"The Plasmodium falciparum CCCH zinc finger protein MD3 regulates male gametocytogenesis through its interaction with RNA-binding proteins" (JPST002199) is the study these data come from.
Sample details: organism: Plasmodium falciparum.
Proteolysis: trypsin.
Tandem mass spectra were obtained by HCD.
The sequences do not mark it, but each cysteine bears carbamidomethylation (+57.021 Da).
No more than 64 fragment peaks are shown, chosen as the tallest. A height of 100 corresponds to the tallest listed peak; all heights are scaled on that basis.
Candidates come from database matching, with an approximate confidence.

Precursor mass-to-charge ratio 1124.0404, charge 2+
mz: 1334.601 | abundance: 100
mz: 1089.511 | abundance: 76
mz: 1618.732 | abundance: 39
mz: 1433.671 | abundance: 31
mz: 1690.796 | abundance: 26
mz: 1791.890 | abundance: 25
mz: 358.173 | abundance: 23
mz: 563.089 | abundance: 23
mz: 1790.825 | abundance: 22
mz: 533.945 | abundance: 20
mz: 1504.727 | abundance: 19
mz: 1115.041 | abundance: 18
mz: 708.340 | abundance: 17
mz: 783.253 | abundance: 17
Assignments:
1089.511 → y10
1334.601 → y13
1433.671 → y14
1504.727 → y15
1618.732 → y16
1790.825 → y18
358.173 → b4
708.340 → y14-H2O++
1115.041 → p-H2O++
Match: NSVGVTANAVGSTPGSSNTFSHR, high
Chemical formula: C92H147N31O35
Theoretical neutral mass: 2246.0676 Da
Matched intensity: 76%
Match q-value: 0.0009
Residues the ladder does not order: N1-G4, T6-A7, G11-T13, P14-R23